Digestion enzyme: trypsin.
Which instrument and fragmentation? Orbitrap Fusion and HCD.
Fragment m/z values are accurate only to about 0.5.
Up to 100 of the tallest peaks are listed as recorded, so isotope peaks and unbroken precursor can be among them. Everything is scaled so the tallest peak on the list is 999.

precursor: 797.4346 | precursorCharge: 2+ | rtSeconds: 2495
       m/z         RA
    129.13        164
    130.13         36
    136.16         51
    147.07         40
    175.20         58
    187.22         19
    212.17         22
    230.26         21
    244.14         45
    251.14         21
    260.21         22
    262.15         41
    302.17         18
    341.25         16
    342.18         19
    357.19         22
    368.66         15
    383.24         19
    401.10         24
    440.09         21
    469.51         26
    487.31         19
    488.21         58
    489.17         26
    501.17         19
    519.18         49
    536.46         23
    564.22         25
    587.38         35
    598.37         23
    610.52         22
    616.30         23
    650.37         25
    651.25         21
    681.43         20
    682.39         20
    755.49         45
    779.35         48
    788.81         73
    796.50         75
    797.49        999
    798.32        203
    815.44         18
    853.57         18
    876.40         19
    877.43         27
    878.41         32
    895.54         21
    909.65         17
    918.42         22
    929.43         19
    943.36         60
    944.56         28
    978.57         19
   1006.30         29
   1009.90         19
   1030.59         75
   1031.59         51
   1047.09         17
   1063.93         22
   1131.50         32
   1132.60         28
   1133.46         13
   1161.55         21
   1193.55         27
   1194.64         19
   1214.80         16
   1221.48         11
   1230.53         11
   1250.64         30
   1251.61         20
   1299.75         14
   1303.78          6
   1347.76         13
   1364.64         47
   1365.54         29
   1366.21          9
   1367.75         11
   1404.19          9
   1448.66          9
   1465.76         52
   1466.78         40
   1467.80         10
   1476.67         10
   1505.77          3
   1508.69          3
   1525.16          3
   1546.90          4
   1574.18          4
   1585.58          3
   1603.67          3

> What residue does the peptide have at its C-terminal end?
Arginine [R].

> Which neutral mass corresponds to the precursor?
1592.855 Da, the result of (m/z minus 1.00728) times 2.

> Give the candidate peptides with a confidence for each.
1. KTNGYSGADISIIVR (very high, 99%)

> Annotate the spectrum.
ion	m/z
immonium Y	136.16
y1+	175.20
b2-H2O+	212.17
b2+	230.26
b4-H2O+	383.24
b4+	401.10
b5+	564.22
y5+	587.38
b8+	779.35
p-H2O++	788.81
y7+	815.44
b9-H2O+	876.40
b9-NH3+	877.43
y9+	943.36
y9+ isotope	944.56
y10+	1030.59
y10+ isotope	1031.59
y11+	1193.55
y11+ isotope	1194.64
y12+	1250.64
y12+ isotope	1251.61
b13-NH3+	1303.78
y13-NH3+	1347.76
y13+	1364.64
y13+ isotope	1365.54
y14-NH3+	1448.66
y14+	1465.76
y14+ isotope	1466.78

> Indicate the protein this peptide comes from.
vesicle-fusing ATPase (vps4b.L, Q6DJK7), residues 331 to 345; number of other genes with the same peptide: 2.

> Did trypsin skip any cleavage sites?
Missed cleavages: 1; C-terminal to K1.